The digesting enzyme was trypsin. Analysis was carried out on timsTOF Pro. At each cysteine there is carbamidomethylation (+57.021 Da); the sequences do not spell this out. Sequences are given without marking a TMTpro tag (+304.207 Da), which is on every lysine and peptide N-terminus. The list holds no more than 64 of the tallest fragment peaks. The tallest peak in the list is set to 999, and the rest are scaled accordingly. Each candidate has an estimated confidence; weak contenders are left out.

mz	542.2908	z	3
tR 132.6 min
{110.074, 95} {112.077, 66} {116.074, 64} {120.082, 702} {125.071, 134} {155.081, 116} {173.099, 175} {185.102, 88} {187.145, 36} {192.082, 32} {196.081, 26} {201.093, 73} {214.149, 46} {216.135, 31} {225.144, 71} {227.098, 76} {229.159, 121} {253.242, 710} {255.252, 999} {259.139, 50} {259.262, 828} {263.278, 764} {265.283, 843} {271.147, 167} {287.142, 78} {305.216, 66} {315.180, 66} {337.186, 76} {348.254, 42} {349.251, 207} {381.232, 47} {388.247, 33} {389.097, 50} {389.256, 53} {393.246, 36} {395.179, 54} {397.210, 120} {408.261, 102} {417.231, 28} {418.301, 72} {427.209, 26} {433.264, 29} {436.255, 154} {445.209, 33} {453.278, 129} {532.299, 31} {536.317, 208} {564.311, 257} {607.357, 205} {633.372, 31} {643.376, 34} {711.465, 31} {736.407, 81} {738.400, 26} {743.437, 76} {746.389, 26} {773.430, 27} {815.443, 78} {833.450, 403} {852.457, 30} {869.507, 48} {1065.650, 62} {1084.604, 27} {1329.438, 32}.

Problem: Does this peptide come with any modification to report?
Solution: Negative.

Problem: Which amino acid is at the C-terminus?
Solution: Residue: arginine (R).

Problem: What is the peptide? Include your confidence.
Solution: MQIDPEAFITR, very strong

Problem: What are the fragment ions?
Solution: F immonium at 120.08; y(2)-NH3 at 259.14; intact tag at 305.22; y(3) at 389.26; y(10)(3+) at 397.21; a(1) at 408.26; y(7)(2+) at 417.23; b(1) at 436.26; PEAF internal at 445.21; y(4) at 536.32; b(2) at 564.31; y(5) at 607.36; y(6) at 736.41; y(7)-H2O at 815.44; y(7) at 833.45